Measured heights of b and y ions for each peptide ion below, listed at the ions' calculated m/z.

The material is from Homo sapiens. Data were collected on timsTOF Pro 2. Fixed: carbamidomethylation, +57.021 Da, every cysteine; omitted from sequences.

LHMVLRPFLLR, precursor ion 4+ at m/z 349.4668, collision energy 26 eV
(251.15; 43) (b2)|(288.20; 39) (y2)|(323.21; 100) (y5++)|(401.29; 53) (y3)|(507.33; 69) (y8++)|
(548.36; 37) (y4)|(572.85; 85) (y9++)|(645.41; 91) (y5)|(750.44; 56) (b6)

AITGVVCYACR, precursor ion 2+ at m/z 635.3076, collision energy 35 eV
(286.18; 64) (b3)|(343.20; 50) (b4)|(406.19; 42) (y3)|(442.27; 34) (b5)|(569.25; 36) (y4)|
(729.28; 86) (y5)|(828.35; 58) (y6)|(927.42; 24) (y7)|(984.44; 46) (y8)|(1085.49; 100) (y9)

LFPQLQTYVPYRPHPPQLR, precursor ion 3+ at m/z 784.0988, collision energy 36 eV
(261.16; 33) (b2)|(358.21; 57) (b3)|(486.27; 32) (b4)|(599.36; 48) (b5)|(610.37; 50) (y5)|
(630.85; 100) (y10++)|(680.39; 29) (y11++)|(727.41; 12) (b6)|(761.92; 20) (y12++)|(812.44; 54) (y13++)|
(844.48; 43) (y7)|(876.47; 62) (y14++)|(933.01; 37) (y15++)|(991.52; 73) (b8)|(997.04; 50) (y16++)|
(1045.57; 73) (y17++)|(1088.59; 21) (b18++)|(1119.10; 30) (y18++)

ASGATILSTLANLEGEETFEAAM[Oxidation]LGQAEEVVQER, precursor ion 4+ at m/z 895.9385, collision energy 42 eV
(304.16; 65) (y2)|(432.22; 92) (y3)|(480.24; 100) (y8++)|(501.27; 61) (b6)|(531.29; 95) (y4)|
(572.78; 57) (y10++)|(614.35; 33) (b7)|(629.33; 61) (y11++)|(630.36; 48) (y5)|(701.38; 30) (b8)|
(738.36; 63) (y13++)|(759.40; 92) (y6)|(802.43; 35) (b9)|(838.40; 54) (y15++)|(888.44; 66) (y7)|
(911.94; 66) (y16++)|(915.51; 37) (b10)|(959.48; 26) (y8)|(986.55; 15) (b11)|(1026.98; 77) (y18++)|
(1087.54; 30) (y9)|(1100.59; 44) (b12)|(1120.01; 52) (y20++)|(1144.56; 46) (y10)|(1213.68; 26) (b13)|
(1257.64; 39) (y11)|(1342.72; 41) (b14)|(1404.68; 14) (y12)|(1475.72; 45) (y13)|(1528.79; 48) (b16)|
(1675.80; 42) (y15)

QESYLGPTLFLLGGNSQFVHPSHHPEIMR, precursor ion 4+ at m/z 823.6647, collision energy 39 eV
(345.14; 53) (b3)|(508.20; 43) (b4)|(548.29; 43) (y4)|(552.27; 100) (y9++)|(620.80; 63) (y10++)|
(621.29; 41) (b5)|(645.34; 29) (y5)|(670.34; 47) (y11++)|(678.31; 49) (b6)|(851.42; 5) (y14++)|
(876.41; 48) (b8)|(919.46; 34) (y7)|(936.95; 46) (y16++)|(965.46; 39) (y17++)|(989.49; 38) (b9)|
(1022.00; 93) (y18++)|(1078.54; 54) (y19++)|(1103.54; 27) (y9)|(1136.56; 17) (b10)|(1240.60; 60) (y10)

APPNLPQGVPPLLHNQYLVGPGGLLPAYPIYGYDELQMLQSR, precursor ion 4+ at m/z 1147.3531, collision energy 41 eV
(503.29; 100) (y4)|(670.32; 87) (y11++)|(762.39; 49) (y6)|(856.92; 48) (y14++)|(875.48; 42) (y7)|
(975.53; 48) (b18++)|(1025.07; 36) (b19++)|(1119.55; 39) (y9)|(1215.67; 48) (b24++)|(1272.21; 36) (b25++)|
(1356.26; 77) (b27++)|(1437.79; 59) (b28++)|(1502.69; 7) (y12)

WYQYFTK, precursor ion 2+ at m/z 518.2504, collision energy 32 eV
(248.16; 42) (y2)|(350.15; 25) (b2)|(395.23; 40) (y3)|(478.21; 13) (b3)|(558.29; 33) (y4)|
(641.27; 32) (b4)|(686.35; 100) (y5)|(849.41; 67) (y6)|(889.39; 26) (b6)

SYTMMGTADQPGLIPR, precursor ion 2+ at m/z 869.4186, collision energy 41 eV
(251.10; 47) (b2)|(272.17; 64) (y2)|(352.15; 55) (b3)|(385.26; 69) (y3)|(483.19; 30) (b4)|
(498.34; 50) (y4)|(555.36; 33) (y5)|(614.23; 43) (b5)|(652.41; 30) (y6)|(671.25; 47) (b6)|
(772.30; 31) (b7)|(780.47; 41) (y7)|(843.34; 33) (b8)|(895.50; 45) (y8)|(958.36; 21) (b9)|
(966.54; 100) (y9)|(1067.58; 48) (y10)|(1086.42; 25) (b10)|(1124.61; 51) (y11)|(1255.65; 31) (y12)|
(1353.58; 26) (b13)|(1386.69; 11) (y13)|(1466.67; 14) (b14)|(1487.73; 23) (y14)

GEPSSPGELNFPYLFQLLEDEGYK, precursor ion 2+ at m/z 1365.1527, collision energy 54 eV
(367.20; 48) (y3)|(496.24; 54) (y4)|(555.24; 50) (b6)|(612.26; 50) (b7)|(853.39; 100) (y7)|
(854.39; 66) (b9)|(968.43; 36) (b10)|(1094.54; 43) (y9)|(1115.50; 27) (b11)|(1241.60; 8) (y10)|
(1614.81; 34) (y13)